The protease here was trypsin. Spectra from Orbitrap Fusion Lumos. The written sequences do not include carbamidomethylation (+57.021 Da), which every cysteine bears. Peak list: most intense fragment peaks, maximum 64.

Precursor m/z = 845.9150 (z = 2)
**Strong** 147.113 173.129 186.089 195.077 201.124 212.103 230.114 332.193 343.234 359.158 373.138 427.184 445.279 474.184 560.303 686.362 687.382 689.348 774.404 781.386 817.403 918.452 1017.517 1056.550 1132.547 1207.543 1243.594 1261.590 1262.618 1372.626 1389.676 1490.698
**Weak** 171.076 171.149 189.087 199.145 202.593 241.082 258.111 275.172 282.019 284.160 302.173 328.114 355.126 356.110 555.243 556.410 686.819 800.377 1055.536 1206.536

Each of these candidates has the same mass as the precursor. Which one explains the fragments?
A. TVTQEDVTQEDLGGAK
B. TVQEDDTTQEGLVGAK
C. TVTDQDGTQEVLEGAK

Final answer: A, TVTQEDVTQEDLGGAK. Series b and y, matched ions: 14 for A, 4 for B and 6 for C.

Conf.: confident
Peak labels: 147.113 (y1), 275.172 (y3), 332.193 (y4), 445.279 (y5), 560.303 (y6), 689.348 (y7), 817.403 (y8), 918.452 (y9), 1017.517 (y10), 1132.547 (y11), 1261.590 (y12), 1490.698 (y14), 201.124 (b2), 302.173 (b3), 800.377 (y8-NH3), 1243.594 (y12-H2O), 1372.626 (y13-NH3), 686.819 (y13-NH3++), 284.160 (b3-H2O), 173.129 (a2), 186.089 (int GGA), 212.103 (int TQ-H2O), 230.114 (int TQ), 258.111 (int QE), 355.126 (int QED-H2O), 359.158 (int TQE), 373.138 (int QED), 474.184 (int TQED)